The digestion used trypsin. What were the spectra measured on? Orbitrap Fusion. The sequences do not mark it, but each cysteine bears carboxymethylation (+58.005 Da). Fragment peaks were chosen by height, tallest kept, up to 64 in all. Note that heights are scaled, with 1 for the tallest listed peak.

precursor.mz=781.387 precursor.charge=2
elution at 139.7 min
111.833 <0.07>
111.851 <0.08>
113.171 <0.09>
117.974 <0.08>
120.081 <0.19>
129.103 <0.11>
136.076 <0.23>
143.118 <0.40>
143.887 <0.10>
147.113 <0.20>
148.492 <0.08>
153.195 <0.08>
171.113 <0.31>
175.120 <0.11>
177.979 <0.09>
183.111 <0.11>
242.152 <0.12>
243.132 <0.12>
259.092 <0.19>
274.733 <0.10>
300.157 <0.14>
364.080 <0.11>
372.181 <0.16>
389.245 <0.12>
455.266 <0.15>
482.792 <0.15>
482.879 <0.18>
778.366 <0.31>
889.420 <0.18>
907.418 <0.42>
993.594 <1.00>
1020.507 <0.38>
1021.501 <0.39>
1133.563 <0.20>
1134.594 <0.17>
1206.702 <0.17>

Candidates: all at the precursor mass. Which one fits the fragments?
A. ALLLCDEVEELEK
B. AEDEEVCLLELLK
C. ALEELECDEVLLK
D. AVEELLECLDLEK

(D)

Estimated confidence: 99%
Annotation:
129.103,y1-H2O
143.118,a2
147.113,y1
171.113,b2
300.157,b3
372.181,int EEL
389.245,y3
778.366,y6
907.418,y7
1020.507,y8
1133.563,y9